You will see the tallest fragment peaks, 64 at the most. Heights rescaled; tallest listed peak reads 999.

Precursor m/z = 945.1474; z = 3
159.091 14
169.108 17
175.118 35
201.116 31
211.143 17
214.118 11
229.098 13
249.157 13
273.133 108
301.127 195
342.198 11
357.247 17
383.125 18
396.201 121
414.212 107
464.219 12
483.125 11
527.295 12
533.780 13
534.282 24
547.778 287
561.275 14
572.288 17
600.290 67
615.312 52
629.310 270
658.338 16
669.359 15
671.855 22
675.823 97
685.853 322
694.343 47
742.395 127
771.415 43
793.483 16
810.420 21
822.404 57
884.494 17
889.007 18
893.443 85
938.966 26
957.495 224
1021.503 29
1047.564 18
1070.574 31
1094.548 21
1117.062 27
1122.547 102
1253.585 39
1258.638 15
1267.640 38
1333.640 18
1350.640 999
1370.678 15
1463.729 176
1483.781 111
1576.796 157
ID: HYLWPIFHYLLPMTQAQGSLFDR - secure, 99%
Calculated mass: 2832.4210 Da
Matched intensity: 89%
Bond coverage: 16 of 22
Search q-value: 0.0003
Matched peaks: W immonium 159.091, y1+ 175.118, internal PI 211.143, internal PM 229.098, a2+ 273.133, b2+ 301.127, b3-H2O+ 396.201, b3+ 414.212, internal HYLL 527.295, b8++ 547.778, internal IFHY 561.275, b4+ 600.290, b9++ 629.310, y12++ 675.823, b10++ 685.853, y6+ 694.343, b11++ 742.395, internal PIFHYL 771.415, b6+ 810.420, y7+ 822.404, y8+ 893.443, y16++ 938.966, b7+ 957.495, y9+ 1021.503, b8+ 1094.548, y10+ 1122.547, y11+ 1253.585, y21-NH3++ 1258.638, y12+ 1350.640, y13+ 1463.729, b11+ 1483.781, y14+ 1576.796

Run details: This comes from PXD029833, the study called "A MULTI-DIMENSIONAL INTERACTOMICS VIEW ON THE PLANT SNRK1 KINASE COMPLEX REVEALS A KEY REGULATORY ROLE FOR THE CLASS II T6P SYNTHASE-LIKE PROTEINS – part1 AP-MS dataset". The sample originates from Arabidopsis thaliana. Digest: trypsin.